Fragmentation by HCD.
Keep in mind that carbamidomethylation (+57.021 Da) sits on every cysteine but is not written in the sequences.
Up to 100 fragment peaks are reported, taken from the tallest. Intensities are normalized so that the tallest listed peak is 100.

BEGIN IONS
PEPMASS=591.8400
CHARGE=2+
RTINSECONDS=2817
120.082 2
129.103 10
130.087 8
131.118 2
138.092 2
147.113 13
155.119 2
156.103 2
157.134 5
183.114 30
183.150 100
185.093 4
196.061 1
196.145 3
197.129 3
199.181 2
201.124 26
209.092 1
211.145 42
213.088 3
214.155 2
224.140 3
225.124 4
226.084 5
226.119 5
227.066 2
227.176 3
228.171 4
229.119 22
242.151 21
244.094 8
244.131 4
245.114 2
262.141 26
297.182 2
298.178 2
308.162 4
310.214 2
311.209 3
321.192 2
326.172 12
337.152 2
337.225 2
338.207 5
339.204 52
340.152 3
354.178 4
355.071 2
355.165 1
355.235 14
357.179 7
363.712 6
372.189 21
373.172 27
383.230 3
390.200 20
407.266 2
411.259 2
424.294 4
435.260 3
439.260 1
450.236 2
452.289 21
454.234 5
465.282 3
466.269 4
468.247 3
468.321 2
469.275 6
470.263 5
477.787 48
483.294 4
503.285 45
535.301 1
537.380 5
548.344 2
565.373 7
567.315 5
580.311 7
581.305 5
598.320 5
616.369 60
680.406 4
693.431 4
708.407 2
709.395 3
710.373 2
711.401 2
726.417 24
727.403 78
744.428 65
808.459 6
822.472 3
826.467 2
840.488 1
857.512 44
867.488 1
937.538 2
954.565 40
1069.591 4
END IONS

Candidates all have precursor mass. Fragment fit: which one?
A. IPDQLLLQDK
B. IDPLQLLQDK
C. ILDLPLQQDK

B.

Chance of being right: 0.99
Peak labels: {"y1-H2O": 129.103, "y1-NH3": 130.087, "y1": 147.113, "int PL-CO": 183.150, "int DP-CO": 185.093, "int LL-CO": 199.181, "a2": 201.124, "int PL": 211.145, "int DP": 213.088, "int LQ-CO": 214.155, "int LL": 227.176, "b2": 229.119, "int LQ": 242.151, "int QD": 244.094, "y2-H2O": 244.131, "y2-NH3": 245.114, "y2": 262.141, "a3": 298.178, "b3-H2O": 308.162, "b3": 326.172, "int PLQ": 339.204, "int LQL": 355.235, "int LQD": 357.179, "y6-H2O 2+": 363.712, "y3-H2O": 372.189, "y3-NH3": 373.172, "y3": 390.200, "a4": 411.259, "b4": 439.260, "int PLQL": 452.289, "int DPLQ": 454.234, "int LQLL": 468.321, "y8-NH3 2+": 469.275, "int LLQD": 470.263, "y8 2+": 477.787, "int QLLQ": 483.294, "y4": 503.285, "y9 2+": 535.301, "int PLQLL": 565.373, "b5": 567.315, "y5": 616.369, "b6": 680.406, "int PLQLLQ": 693.431, "y6-H2O": 726.417, "y6-NH3": 727.403, "y6": 744.428, "y7-NH3": 840.488, "y7": 857.512, "y8-NH3": 937.538, "y8": 954.565, "y9": 1069.591}